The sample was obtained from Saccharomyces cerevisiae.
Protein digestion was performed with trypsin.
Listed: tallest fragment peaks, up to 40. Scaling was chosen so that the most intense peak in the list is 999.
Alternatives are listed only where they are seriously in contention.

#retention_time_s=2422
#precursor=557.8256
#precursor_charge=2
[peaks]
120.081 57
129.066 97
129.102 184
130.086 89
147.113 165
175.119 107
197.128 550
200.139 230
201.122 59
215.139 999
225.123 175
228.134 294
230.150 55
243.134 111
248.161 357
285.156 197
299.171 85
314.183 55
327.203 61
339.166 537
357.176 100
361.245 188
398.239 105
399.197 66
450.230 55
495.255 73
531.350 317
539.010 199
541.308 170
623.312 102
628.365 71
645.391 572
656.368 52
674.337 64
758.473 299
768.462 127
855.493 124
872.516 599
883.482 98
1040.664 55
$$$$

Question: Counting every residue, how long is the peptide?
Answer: 10 residues long.

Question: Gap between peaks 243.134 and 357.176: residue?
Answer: For a gap of 114.042, the match is asparagine (N), with residue mass 114.043.

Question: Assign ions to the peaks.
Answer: 147.113: y1 +K; 248.161: y2 +T; 361.245: y3 +I; 531.350: y5 +GL; 645.391: y6 +N; 758.473: y7 +L; 872.516: y8 +N; 243.134: b2 +EI; 357.176: b3 +N; 129.102: y1-H2O; 130.086: y1-NH3; 230.150: y2-H2O; 628.365: y6-NH3; 855.493: y8-NH3; 225.123: b2-H2O; 339.166: b3-H2O; 623.312: b6-H2O; 215.139: a2; 200.139: int IN-CO; 228.134: int IN; 285.156: int LNG; 398.239: int LNGL; 399.197: int NLNG

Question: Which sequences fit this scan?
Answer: EINLNGLITK
ID confidence: 0.99
Close rivals: nothing close

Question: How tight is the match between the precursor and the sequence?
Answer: m/z calculated: 557.8270. Resulting error: -2.4 ppm.

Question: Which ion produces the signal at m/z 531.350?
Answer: Peak at m/z 531.350, assigned y5: the last 5 residues (GLITK), charge 1+.